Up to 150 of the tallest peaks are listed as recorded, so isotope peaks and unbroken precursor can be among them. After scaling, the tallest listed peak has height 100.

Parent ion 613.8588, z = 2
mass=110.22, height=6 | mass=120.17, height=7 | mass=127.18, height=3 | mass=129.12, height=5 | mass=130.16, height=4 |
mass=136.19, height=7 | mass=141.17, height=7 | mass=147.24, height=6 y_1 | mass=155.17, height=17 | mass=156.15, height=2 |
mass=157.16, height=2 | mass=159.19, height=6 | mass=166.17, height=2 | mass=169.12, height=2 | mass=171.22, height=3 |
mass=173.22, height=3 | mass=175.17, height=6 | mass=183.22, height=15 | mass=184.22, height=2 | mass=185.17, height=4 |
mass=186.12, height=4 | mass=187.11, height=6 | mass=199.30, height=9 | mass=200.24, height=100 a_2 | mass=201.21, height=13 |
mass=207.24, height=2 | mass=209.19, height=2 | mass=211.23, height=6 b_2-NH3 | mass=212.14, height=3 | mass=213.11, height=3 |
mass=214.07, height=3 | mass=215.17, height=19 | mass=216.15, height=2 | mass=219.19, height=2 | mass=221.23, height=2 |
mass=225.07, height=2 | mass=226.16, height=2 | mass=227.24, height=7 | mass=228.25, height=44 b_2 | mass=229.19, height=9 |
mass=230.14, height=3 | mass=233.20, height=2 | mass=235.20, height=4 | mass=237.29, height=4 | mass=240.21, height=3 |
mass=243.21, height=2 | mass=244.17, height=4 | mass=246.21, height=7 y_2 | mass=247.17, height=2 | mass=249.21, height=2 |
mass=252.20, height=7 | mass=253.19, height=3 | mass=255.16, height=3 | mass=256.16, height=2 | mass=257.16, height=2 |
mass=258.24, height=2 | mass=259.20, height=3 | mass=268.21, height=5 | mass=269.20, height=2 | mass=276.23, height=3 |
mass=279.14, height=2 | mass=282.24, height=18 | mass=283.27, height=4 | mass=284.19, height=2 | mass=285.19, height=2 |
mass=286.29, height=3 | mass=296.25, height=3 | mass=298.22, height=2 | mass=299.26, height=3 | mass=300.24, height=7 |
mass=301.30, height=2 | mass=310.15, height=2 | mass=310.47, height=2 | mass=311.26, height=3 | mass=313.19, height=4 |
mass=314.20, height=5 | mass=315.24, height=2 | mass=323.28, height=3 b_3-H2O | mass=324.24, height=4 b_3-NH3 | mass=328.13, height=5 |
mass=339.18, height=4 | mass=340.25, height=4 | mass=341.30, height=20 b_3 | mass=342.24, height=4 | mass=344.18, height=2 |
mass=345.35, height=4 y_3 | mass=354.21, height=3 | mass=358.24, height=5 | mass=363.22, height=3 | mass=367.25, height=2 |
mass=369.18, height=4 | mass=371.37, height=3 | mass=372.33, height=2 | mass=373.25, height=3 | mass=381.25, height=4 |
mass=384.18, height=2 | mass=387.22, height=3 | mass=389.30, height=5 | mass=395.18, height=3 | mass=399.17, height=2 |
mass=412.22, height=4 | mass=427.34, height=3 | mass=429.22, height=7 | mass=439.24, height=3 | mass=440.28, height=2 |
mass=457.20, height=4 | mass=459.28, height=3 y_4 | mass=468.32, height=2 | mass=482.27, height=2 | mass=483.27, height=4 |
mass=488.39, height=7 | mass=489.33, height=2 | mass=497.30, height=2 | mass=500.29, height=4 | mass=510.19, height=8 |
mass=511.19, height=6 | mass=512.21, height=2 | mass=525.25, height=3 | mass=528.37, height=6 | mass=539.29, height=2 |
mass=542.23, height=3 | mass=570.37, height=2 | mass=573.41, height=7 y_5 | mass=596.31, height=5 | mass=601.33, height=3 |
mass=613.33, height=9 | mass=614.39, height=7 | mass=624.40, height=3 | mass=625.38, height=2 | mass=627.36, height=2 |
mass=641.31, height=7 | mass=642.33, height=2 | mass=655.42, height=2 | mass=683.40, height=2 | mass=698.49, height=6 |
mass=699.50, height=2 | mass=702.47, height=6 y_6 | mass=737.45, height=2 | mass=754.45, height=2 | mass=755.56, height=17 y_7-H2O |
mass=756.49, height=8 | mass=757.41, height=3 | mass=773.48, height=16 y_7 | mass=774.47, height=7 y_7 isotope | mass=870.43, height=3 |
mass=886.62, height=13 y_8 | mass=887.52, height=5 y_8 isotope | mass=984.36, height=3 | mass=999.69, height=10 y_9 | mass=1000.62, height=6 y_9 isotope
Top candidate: NILLAENNVVK (prob. 99%)
Modified residues: none
Chemical formula: C54H95N15O17
Intensity explained: 35%
From protein: receptor protein-tyrosine kinase (LOC413303, A0A7M7MLE0)
Protein's organism: Apis mellifera
Neutral mass: 1225.703 Da
Residues the ladder does not order: N1-I2

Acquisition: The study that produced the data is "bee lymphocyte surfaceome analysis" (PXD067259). This one is from Apis mellifera. Sample details: material: hemocytes; extract: cell-surface tryptic shaving peptides. Enzyme: trypsin. The spectra come from Orbitrap Exploris 240, and fragmentation was by HCD. Fragment masses are of low resolution, good to about 0.5 m/z.